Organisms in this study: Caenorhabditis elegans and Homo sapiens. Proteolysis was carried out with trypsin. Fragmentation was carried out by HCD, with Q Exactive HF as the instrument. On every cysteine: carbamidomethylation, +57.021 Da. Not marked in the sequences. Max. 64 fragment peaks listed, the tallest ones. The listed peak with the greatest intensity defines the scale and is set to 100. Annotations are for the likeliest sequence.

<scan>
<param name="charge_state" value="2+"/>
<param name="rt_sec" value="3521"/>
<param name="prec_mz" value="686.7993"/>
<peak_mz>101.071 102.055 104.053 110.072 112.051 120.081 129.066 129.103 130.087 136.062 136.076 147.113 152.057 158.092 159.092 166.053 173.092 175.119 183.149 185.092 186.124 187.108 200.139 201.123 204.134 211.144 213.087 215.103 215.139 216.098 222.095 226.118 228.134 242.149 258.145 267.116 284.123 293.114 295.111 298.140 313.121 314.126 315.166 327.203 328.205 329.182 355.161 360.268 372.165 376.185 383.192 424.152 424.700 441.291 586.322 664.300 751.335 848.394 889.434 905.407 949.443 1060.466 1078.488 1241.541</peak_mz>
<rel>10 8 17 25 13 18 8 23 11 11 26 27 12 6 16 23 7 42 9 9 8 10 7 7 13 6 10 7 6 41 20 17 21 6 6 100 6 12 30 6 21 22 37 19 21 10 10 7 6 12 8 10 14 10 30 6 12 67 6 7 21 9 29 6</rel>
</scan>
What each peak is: 175.12 [y1+]; 664.30 [y5+]; 751.34 [y6+]; 848.39 [y7+]; 424.70 [y7++]; 949.44 [y8+]; 1078.49 [y9+]; 1241.54 [y10+]; 295.11 [b2+]; 424.15 [b3+]; 158.09 [y1-NH3+]; 1060.47 [y9-H2O+]; 267.12 [a2+]; 102.06 [E immonium]; 104.05 [M immonium]; 136.08 [Y immonium]
Rank 1: MYETPSCTIDR
Confidence in the match: very high, 99%
Elemental formula: C56H89N15O21S2 | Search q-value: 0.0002 | From protein: DUF19 domain-containing protein (CELE_F55B11.2, O17891) | Stretches of unproven order: C7-D10